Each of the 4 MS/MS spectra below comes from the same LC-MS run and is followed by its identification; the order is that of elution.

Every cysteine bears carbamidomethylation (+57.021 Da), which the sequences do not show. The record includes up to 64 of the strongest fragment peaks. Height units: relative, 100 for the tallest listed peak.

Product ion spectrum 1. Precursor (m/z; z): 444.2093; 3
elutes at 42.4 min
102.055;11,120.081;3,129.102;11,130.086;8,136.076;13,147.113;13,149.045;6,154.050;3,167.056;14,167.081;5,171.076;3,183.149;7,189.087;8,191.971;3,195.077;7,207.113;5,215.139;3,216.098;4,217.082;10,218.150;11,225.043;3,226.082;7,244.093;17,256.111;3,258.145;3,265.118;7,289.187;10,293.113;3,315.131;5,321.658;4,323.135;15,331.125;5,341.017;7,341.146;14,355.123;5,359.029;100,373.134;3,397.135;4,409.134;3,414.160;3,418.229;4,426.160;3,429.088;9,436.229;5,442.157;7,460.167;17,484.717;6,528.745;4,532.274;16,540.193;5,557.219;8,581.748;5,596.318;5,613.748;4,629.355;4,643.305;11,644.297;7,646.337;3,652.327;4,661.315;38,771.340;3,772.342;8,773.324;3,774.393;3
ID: SENEPIENEAAK (very high, 99%)
Elemental formula: C54H87N15O24
Protein's organism: Homo sapiens
Identified fragments:
imm E: 102.055
y1-H2O: 129.102
y1-NH3: 130.086
y1: 147.113
a2: 189.087
b2: 217.082
y2: 218.150
y3: 289.187
internal NEA: 315.131
internal NEP-H2O: 323.135
b3: 331.125
internal NEP: 341.146
internal ENE-H2O: 355.123
internal ENE: 373.134
y4: 418.229
y8++: 436.229
b4-H2O: 442.157
b4: 460.167
y5: 532.274
b5-NH3: 540.193
b5: 557.219
y6-H2O: 643.305
y6: 661.315
y7: 774.393

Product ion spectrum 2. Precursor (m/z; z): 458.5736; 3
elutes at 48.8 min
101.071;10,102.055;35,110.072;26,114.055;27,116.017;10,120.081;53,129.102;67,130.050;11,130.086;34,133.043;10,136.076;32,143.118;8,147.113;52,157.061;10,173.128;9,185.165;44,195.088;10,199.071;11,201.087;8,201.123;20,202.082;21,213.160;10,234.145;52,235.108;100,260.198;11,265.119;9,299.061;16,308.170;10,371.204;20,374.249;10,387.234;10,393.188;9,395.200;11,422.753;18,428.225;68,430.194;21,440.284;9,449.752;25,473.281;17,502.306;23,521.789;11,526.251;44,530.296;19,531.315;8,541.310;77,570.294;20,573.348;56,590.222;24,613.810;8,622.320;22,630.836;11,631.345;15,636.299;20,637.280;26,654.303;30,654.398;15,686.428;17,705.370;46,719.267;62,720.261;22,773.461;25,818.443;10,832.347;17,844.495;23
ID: [Acetyl]-ASNNTASIAQARK (high, 90%)
Elemental formula: C55H96N20O21
Protein's organism: Homo sapiens
Identified fragments:
imm Q: 101.071
b1: 114.055
y1-H2O: 129.102
y1-NH3: 130.086
y1: 147.113
b2: 201.087
y3: 374.249
y7++: 387.234
y8++: 422.753
y9++: 473.281
y4: 502.306
y10-NH3++: 521.789
y10++: 530.296
y5: 573.348
y12-NH3++: 622.320
y12++: 630.836
y6: 686.428
y7: 773.461
y8: 844.495

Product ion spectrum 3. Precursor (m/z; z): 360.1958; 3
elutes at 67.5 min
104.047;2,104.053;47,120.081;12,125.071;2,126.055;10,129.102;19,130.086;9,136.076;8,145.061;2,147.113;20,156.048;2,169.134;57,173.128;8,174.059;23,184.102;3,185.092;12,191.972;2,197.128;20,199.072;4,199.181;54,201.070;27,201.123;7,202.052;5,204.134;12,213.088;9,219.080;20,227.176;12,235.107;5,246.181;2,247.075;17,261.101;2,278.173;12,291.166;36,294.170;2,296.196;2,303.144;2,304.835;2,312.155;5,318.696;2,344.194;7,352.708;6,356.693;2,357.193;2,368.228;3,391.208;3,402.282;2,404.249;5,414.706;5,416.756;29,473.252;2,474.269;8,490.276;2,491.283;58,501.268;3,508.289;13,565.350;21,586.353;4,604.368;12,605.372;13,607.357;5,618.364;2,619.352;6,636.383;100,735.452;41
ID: MDPVAYRVK (very high, 99%)
Elemental formula: C48H79N13O13S
Protein's organism: Homo sapiens
Identified fragments:
imm M: 104.053
y1-H2O: 129.102
y1-NH3: 130.086
imm Y: 136.076
y1: 147.113
a2: 219.080
y2: 246.181
b2: 247.075
y7+++: 278.173
internal DPV: 312.155
y5++: 318.696
y6++: 368.228
internal AYR: 391.208
y3: 402.282
y7++: 416.756
y8++: 474.269
internal VAYR: 490.276
y4: 565.350
y5-NH3: 619.352
y5: 636.383
y6: 735.452

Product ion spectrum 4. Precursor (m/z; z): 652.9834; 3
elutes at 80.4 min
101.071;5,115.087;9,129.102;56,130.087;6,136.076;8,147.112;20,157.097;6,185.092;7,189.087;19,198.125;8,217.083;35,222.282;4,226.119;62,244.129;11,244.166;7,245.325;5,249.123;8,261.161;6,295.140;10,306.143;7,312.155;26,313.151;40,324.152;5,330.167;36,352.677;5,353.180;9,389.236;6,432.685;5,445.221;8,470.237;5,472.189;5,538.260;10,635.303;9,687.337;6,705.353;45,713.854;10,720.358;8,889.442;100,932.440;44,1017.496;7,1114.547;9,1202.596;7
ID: DTLSNPQSPQPSPYNSPK (very high, 99%)
Elemental formula: C84H129N23O31
Protein's organism: Homo sapiens
Identified fragments:
imm Q: 101.071
y1-H2O: 129.102
y1-NH3: 130.087
imm Y: 136.076
y1: 147.112
y3-H2O++: 157.097
internal SP: 185.092
a2: 189.087
internal PQ-CO: 198.125
b2: 217.083
internal PQ: 226.119
y2: 244.166
internal PQS-H2O: 295.140
b3-H2O: 312.155
internal PQS: 313.151
b3: 330.167
y6++: 353.180
y8++: 445.221
internal PQSPQ: 538.260
y6-H2O: 687.337
y6: 705.353
y13++: 713.854
y8: 889.442
y9: 1017.496
y10: 1114.547

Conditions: The sample material stems from Homo sapiens. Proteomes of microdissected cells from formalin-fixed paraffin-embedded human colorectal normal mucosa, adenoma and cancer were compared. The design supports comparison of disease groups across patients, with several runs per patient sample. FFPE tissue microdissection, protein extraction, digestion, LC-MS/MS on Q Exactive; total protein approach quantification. Conditions of this sample: material: colorectal tissue, microdissected cells (FFPE); clinical group: normal mucosa. The protease here was trypsin. Fragmentation mode: HCD.